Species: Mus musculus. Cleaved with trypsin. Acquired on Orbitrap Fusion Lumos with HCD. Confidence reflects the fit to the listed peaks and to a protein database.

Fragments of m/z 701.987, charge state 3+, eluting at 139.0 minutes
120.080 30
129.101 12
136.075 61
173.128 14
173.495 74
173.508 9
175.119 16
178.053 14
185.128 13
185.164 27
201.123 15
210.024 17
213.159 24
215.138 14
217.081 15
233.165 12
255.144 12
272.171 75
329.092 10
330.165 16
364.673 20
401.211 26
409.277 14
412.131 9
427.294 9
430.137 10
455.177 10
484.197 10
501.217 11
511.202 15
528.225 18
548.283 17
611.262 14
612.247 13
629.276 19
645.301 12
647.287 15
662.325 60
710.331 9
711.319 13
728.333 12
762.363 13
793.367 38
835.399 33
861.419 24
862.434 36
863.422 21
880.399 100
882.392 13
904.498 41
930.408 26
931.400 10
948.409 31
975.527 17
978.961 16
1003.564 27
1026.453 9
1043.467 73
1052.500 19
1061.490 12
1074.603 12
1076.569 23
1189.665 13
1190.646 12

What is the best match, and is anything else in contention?
1. QGC[+57.0215]TVTVSDLYSMNFEPR (0.99)

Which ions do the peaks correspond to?
120.080 [immonium F]; 136.075 [immonium Y]; 173.128 [TV-CO internal]; 175.119 [y1]; 201.123 [TV internal]; 255.144 [y2-NH3]; 272.171 [y2]; 329.092 [b3-NH3]; 401.211 [y3]; 430.137 [b4-NH3]; 528.225 [b5-H2O]; 548.283 [y4]; 629.276 [b6-H2O]; 645.301 [y5-NH3]; 647.287 [b6]; 662.325 [y5]; 728.333 [b7-H2O]; 793.367 [y6]; 880.399 [y7]; 930.408 [b9-H2O]; 948.409 [b9]; 1043.467 [y8]; 1061.490 [b10]
Probable co-eluting peptide: SELAVSSELDLLK (2+, m/z 702.39): 217.081 [b2]; 330.165 [b3]; 904.498 [y8]; 1003.564 [y9]; 1074.603 [y10]